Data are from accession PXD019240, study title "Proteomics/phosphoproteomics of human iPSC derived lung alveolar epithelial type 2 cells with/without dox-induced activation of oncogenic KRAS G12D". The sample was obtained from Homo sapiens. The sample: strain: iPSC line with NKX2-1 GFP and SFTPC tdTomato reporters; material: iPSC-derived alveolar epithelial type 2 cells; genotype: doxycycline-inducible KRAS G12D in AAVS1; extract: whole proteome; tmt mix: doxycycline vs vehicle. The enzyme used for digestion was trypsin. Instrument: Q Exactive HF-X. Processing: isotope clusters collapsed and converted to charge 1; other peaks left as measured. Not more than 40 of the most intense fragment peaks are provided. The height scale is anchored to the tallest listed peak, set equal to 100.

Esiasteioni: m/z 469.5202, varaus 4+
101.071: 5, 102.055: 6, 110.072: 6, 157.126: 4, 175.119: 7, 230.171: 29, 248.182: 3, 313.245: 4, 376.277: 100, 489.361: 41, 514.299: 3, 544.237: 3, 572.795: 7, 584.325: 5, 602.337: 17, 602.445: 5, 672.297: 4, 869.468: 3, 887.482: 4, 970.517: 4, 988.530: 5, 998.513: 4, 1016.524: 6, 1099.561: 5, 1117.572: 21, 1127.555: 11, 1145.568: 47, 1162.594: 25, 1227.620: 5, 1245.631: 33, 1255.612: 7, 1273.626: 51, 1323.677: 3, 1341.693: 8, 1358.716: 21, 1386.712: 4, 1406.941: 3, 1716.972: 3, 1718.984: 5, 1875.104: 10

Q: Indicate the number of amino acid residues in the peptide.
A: 11 residues in total.

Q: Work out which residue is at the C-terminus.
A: K, lysine.

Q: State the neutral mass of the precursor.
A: By the relation M = (m/z − 1.00728) × 4, M is 1874.052 Da.

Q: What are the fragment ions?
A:
y1	376.277
y2	489.361
y3	602.445
b3	602.337
b5	887.482
b6	1016.524
b7	1145.568
b8	1273.626
b9	1386.712
b3-H2O	584.325
b5-H2O	869.468
b6-H2O	998.513
b7-H2O	1127.555
b8-H2O	1255.612
a1	102.055
a6	988.530
a7	1117.572
a8	1245.631
a9	1358.716
int. EREE	544.237
imm(Q)	101.071
tag ion	230.171

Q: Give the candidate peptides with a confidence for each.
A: EK[TMT6plex]DEREEQLIK[TMT6plex]
Estimated confidence: 99%

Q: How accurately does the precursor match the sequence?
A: theoretical_mz=469.5201; error=+0.1 ppm.

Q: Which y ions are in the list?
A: y1, y2 and y3.

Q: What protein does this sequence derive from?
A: CAP-Gly domain-containing linker protein 1 (CLIP1, P30622), residues 911 to 921.

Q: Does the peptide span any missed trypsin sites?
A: Missed cleavages: 2; C-terminal to K2 and R5.